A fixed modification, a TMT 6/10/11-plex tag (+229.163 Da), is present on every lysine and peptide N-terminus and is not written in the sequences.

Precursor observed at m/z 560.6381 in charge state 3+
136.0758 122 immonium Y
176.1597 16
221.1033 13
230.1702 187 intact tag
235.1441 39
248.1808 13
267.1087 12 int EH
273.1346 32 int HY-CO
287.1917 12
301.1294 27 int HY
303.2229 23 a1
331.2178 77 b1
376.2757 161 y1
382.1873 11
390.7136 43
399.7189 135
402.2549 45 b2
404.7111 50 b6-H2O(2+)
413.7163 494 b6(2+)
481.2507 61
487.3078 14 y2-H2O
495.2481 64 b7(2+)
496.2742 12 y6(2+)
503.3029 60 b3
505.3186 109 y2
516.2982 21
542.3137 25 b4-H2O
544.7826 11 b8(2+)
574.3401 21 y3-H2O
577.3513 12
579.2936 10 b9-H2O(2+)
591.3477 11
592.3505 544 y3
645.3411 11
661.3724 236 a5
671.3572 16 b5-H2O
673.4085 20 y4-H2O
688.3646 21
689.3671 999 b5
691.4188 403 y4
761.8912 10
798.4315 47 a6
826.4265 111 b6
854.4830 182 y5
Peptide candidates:
#1 TATGEHYVSEK, 0.99
Molecular formula: C68[13C]8H120N16[15N]2O24 | Calculated mass: 1678.8932 Da | Precursor error: -0.4 ppm | Matched intensity: 91% | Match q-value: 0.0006 | Source protein: IST1 homolog (Ist1, Q9VRY6) | Taxon: Drosophila melanogaster | Residues whose order the peaks leave open: G4-E5

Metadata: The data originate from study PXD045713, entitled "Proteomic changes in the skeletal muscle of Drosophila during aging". The biological source of the sample is Drosophila melanogaster. Experimental condition: run type: fraction series; strain: w1118; material: thorax (skeletal muscle), male; mixed conditions: age 1 week and 8 weeks; fraction: 7. Cleaved with trypsin. Which instrument and fragmentation? Orbitrap Fusion and HCD.